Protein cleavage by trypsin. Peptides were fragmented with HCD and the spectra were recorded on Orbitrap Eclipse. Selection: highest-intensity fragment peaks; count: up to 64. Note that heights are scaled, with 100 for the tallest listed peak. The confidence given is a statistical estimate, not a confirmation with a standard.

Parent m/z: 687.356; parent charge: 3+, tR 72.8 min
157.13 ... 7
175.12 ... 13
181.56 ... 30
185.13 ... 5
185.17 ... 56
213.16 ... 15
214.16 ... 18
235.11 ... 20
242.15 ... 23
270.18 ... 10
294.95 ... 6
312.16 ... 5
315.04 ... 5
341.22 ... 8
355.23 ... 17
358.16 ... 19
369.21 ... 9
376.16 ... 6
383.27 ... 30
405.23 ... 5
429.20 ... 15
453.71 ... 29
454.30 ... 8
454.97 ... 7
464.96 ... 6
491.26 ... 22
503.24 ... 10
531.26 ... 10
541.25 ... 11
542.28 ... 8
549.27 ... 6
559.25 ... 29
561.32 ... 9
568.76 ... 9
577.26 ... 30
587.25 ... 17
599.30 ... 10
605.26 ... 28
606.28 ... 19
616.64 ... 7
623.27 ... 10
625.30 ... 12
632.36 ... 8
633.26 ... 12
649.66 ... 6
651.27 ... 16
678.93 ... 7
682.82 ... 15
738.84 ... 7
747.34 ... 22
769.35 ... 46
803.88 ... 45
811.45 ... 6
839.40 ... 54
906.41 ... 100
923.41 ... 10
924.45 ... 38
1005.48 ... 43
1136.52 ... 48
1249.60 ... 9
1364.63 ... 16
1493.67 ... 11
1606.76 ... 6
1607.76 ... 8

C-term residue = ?
Arginine (R).

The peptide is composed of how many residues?
Length: 17 residues.

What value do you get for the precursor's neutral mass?
With 1.00728 as the proton mass, (m/z − 1.00728) × 3 = 2059.046 Da.

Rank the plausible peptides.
{"LVK(ac)ALEDIMVHYDNTTR": "99%"}

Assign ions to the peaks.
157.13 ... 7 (int. AL-CO)
175.12 ... 13 (y(1))
181.56 ... 30 (n/a)
185.13 ... 5 (int. AL)
185.17 ... 56 (a(2))
213.16 ... 15 (b(2))
214.16 ... 18 (int. K(ac)A-CO)
235.11 ... 20 (n/a)
242.15 ... 23 (int. K(ac)A)
270.18 ... 10 (int. VK(ac))
294.95 ... 6 (n/a)
312.16 ... 5 (n/a)
315.04 ... 5 (n/a)
341.22 ... 8 (int. VK(ac)A)
355.23 ... 17 (int. K(ac)AL)
358.16 ... 19 (int. LED)
369.21 ... 9 (n/a)
376.16 ... 6 (n/a)
383.27 ... 30 (b(3))
405.23 ... 5 (n/a)
429.20 ... 15 (int. ALED)
453.71 ... 29 (y(7) 2+)
454.30 ... 8 (b(4))
454.97 ... 7 (n/a)
464.96 ... 6 (n/a)
491.26 ... 22 (y(4))
503.24 ... 10 (y(8) 2+)
531.26 ... 10 (n/a)
541.25 ... 11 (n/a)
542.28 ... 8 (n/a)
549.27 ... 6 (n/a)
559.25 ... 29 (n/a)
561.32 ... 9 (n/a)
568.76 ... 9 (y(9) 2+)
577.26 ... 30 (n/a)
587.25 ... 17 (n/a)
599.30 ... 10 (n/a)
605.26 ... 28 (n/a)
606.28 ... 19 (y(5))
616.64 ... 7 (y(15) 3+)
623.27 ... 10 (n/a)
625.30 ... 12 (y(10) 2+)
632.36 ... 8 (n/a)
633.26 ... 12 (n/a)
649.66 ... 6 (y(16) 3+)
651.27 ... 16 (n/a)
678.93 ... 7 (n/a)
682.82 ... 15 (y(11) 2+)
738.84 ... 7 (n/a)
747.34 ... 22 (y(12) 2+)
769.35 ... 46 (y(6))
803.88 ... 45 (y(13) 2+)
811.45 ... 6 (b(7))
839.40 ... 54 (y(14) 2+)
906.41 ... 100 (y(7))
923.41 ... 10 (n/a)
924.45 ... 38 (y(15) 2+)
1005.48 ... 43 (y(8))
1136.52 ... 48 (y(9))
1249.60 ... 9 (y(10))
1364.63 ... 16 (y(11))
1493.67 ... 11 (y(12))
1606.76 ... 6 (y(13))
1607.76 ... 8 (y(13) M+1)